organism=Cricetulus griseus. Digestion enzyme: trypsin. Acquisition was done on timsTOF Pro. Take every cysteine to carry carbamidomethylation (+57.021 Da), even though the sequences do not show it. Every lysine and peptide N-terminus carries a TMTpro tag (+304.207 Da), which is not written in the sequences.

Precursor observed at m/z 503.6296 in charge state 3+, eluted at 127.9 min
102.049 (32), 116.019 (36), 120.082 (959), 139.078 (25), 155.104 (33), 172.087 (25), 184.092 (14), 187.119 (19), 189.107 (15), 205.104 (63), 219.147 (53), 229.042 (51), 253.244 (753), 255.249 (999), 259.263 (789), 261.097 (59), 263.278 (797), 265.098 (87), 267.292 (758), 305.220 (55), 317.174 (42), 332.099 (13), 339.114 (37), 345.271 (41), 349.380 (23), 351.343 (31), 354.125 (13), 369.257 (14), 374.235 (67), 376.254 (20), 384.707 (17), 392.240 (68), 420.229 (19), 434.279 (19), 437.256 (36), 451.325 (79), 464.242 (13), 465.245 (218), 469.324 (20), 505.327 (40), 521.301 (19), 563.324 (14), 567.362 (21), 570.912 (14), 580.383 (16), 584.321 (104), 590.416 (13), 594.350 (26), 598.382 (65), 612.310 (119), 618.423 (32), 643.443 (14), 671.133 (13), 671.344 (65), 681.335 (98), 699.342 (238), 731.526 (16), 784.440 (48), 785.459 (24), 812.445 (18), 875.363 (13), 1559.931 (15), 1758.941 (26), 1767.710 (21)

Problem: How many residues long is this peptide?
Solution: Residues: 7.

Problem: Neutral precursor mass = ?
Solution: 1507.867 Da. Working: subtract the proton mass 1.00728 from the m/z, then multiply by 3.

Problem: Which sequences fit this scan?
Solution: CFSIVFK [0.98]

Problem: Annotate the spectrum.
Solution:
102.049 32 ?
116.019 36 ?
120.082 959 immonium F
139.078 25 ?
155.104 33 ?
172.087 25 ?
184.092 14 ?
187.119 19 ?
189.107 15 ?
205.104 63 ?
219.147 53 ?
229.042 51 ?
253.244 753 ?
255.249 999 ?
259.263 789 ?
261.097 59 ?
263.278 797 ?
265.098 87 ?
267.292 758 ?
305.220 55 ?
317.174 42 ?
332.099 13 ?
339.114 37 ?
345.271 41 ?
349.380 23 ?
351.343 31 ?
354.125 13 ?
369.257 14 ?
374.235 67 ?
376.254 20 ?
384.707 17 ?
392.240 68 ?
420.229 19 ?
434.279 19 ?
437.256 36 a1
451.325 79 y1
464.242 13 ?
465.245 218 b1
469.324 20 ?
505.327 40 ?
521.301 19 ?
563.324 14 ?
567.362 21 ?
570.912 14 ?
580.383 16 ?
584.321 104 a2
590.416 13 ?
594.350 26 ?
598.382 65 y2
612.310 119 b2
618.423 32 ?
643.443 14 ?
671.133 13 ?
671.344 65 a3
681.335 98 b3-H2O
699.342 238 b3
731.526 16 ?
784.440 48 ?
785.459 24 ?
812.445 18 b4
875.363 13 ?
1559.931 15 ?
1758.941 26 ?
1767.710 21 ?